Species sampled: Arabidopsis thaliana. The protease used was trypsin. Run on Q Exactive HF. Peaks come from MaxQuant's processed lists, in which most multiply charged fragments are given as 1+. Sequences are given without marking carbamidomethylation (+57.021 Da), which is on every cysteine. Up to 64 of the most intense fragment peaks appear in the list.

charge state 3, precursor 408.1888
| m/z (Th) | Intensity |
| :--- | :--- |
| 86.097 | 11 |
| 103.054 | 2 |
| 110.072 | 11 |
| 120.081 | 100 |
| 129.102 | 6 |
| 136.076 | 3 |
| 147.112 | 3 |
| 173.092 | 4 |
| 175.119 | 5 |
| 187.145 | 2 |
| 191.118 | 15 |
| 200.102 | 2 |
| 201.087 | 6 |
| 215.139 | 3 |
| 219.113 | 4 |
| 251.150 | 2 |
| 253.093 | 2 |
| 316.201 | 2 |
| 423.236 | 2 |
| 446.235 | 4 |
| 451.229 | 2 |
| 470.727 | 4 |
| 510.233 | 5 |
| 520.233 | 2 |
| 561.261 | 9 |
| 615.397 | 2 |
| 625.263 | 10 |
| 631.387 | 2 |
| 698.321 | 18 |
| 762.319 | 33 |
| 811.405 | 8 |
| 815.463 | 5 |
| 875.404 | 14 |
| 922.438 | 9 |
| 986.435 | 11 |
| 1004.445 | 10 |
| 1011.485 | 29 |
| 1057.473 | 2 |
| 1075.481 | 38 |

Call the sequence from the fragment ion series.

The precursor ion at m/z 408.1888 carries charge 3+, so its neutral mass is 1221.545 Da.

y ladder, read from the C-terminal end, beginning with water plus a proton (19.018):
y1 175.119: +156.101 = R
y ion 510.233: +335.114 = a gap that this step does not resolve
y ion 625.263: +115.030 = D
y ion 762.319: +137.056 = H
y ion 875.404: +113.085 = L/I
y ion 1004.445: +129.041 = E
y ion 1075.481: +71.036 = A
Last y ion to MH+: 147.07 = F

Putting the steps together: FAELHD{335.114}R. This is not a full sequence. L stands for leucine or isoleucine, which have the same mass.

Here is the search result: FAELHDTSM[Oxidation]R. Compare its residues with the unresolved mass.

The gap of 335.114 is TSM[Oxidation], calculated 335.115.
Total: 1221.545 Da calculated, 1221.545 Da from the precursor.

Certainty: 99%
Ions assigned: y1 +R = 175.119; y4 +TSM[Oxidation] = 510.233; y5 +D = 625.263; y6 +H = 762.319; y7 +L = 875.404; y8 +E = 1004.445; y9 +A = 1075.481; b2 +FA = 219.113; y4-CH4SO = 446.235; y5-CH4SO = 561.261; y6-CH4SO = 698.321; y7-CH4SO = 811.405; y8-H2O = 986.435; y9-CH4SO = 1011.485; y9-H2O = 1057.473; a2 = 191.118; internal AE-CO = 173.092; internal AE = 201.087; internal LH = 251.150; internal HD = 253.093; internal AELH = 451.229; imm. L/I = 86.097; imm. H = 110.072; imm. F = 120.081